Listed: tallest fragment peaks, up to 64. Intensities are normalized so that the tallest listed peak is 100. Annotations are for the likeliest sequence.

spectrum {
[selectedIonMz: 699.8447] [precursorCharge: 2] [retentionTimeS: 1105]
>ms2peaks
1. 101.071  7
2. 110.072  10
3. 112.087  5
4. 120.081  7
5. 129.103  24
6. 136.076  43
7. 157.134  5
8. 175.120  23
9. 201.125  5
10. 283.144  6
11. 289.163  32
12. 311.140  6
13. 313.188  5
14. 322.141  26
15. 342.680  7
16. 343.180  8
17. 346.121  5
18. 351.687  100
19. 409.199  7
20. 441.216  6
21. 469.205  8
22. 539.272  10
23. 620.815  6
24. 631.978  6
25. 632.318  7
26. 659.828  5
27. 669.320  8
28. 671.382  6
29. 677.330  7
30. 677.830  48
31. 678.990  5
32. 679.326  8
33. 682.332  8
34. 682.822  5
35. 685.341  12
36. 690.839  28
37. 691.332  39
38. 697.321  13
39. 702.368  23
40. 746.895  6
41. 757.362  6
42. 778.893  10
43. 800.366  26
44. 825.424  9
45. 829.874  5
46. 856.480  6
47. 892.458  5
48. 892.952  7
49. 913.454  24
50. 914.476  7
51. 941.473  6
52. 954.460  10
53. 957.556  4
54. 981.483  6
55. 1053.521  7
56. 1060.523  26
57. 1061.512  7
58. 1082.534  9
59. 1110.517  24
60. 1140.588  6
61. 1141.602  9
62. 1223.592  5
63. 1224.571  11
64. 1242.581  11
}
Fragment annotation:
101.071 immonium Q
112.087 immonium R-17
120.081 immonium F
136.076 immonium Y
175.120 y1
283.144 YF-28 internal
289.163 y2
311.140 YF internal
322.141 b3
342.680 y5-18^2+
351.687 y5^2+
409.199 y6^2+
441.216 a4
469.205 b4
539.272 y8^2+
620.815 y9^2+
685.341 y5-17
690.839 prec-18^2+
691.332 prec-17^2+
697.321 b6
702.368 y5
800.366 y6-17
913.454 y7-17
981.483 b8
1060.523 y8-17
1082.534 a9
1110.517 b9
1223.592 y9-17
1224.571 b10
Match: TGYFLDQRENR
Confidence in the match: very strong, 99%
Theoretical neutral mass: 1397.6688 Da
Mass error: +4.3 ppm
Share of listed intensity explained: 65%
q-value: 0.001

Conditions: The analysed material came from Desulfofundulus sp. TPOSR. Experimental condition: strain: TPOSR (DSM 110707); genome: GCF_011393055.1; material: cells; treatment: lactate (20 mM) as electron donor; time: mid-exponential phase. Cleaved with trypsin. Acquisition details: instrument Orbitrap Exploris 480, fragmentation HCD.